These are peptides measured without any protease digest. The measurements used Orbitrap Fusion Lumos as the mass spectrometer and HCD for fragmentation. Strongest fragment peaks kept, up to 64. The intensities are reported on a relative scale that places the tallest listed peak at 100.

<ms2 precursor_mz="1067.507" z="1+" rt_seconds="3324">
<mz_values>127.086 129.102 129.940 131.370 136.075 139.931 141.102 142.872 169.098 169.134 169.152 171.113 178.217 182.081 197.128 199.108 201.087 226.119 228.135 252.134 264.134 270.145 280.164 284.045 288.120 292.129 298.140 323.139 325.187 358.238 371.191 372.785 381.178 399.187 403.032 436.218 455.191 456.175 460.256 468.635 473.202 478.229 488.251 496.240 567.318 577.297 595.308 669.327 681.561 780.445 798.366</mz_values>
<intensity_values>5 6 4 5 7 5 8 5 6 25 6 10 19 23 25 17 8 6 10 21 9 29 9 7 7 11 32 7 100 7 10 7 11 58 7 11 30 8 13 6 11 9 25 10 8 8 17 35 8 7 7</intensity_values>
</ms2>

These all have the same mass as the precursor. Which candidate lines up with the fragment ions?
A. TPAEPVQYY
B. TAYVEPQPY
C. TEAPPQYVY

(A)
A count of matched b and y ions gives 9 for A, 1 for B and 4 for C.

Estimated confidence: 0.99
Ions assigned: 136.075 is Y immonium, 171.113 is a2, 182.081 is y1, 199.108 is b2, 270.145 is b3, 298.140 is internal PAE, 325.187 is internal PVQ, 371.191 is a4, 381.178 is b4-H2O, 399.187 is b4, 455.191 is y3-H2O, 473.202 is y3, 478.229 is b5-H2O, 488.251 is internal PVQY, 496.240 is b5, 577.297 is b6-H2O, 595.308 is b6, 669.327 is y5, 798.366 is y6